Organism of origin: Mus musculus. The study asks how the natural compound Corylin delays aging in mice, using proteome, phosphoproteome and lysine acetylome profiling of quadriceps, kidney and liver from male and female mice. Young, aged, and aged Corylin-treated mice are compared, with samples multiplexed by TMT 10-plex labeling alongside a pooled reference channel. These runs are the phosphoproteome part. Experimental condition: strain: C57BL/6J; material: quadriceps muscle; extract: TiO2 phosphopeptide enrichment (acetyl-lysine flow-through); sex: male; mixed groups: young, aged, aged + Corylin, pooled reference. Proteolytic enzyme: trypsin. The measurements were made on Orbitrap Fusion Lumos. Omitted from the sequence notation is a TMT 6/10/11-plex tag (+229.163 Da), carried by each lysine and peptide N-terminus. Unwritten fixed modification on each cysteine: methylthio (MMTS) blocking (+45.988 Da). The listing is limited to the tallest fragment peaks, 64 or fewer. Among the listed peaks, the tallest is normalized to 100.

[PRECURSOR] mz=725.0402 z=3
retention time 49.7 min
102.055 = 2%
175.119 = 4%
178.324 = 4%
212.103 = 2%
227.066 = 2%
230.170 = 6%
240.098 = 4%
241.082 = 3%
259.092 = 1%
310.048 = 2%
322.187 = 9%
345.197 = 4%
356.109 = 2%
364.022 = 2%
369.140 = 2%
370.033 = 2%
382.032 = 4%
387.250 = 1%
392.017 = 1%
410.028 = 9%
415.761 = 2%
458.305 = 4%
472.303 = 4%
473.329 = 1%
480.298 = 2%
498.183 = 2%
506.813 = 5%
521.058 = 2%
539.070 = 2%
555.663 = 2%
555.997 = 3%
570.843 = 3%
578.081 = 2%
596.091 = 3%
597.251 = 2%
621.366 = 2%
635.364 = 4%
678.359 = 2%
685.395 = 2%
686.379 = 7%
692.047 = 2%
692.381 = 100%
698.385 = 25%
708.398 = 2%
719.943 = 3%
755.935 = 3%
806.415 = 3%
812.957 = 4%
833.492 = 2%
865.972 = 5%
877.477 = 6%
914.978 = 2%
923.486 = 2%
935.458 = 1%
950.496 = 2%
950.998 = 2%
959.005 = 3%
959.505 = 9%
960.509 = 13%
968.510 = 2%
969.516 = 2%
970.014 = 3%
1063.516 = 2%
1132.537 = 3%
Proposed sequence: DAKGLS[Phospho]QEQLNEFR
Match probability: 0.99
Mods: phosphorylation on S6
Chemical formula: C85[13C]8H152N23[15N]2O32P
Mass error: +0.3 ppm
Bonds covered: 10 of 13
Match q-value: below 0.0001
Taxon: Mus musculus
Order taken from the database: A2-K3, L10-E12
Marked peaks: precursor-H3PO4 3+ at 692.381, y2 at 322.187, b12-H3PO4 2+ at 877.477, tag ion at 230.170, b6-H3PO4 2+ at 506.813, y13-H3PO4 2+ at 865.972, b1 at 345.197, y1 at 175.119, b8-H3PO4 2+ at 635.364, b11-H3PO4 2+ at 812.957, b5 2+ at 472.303, y6 at 806.415, b10-H3PO4 2+ at 755.935, y9-H3PO4 at 1132.537, b7-H3PO4 2+ at 570.843, b4 2+ at 415.761, y8 at 1063.516, imm(E) at 102.055, y5 at 678.359, y7 at 935.458, b3 2+ at 387.250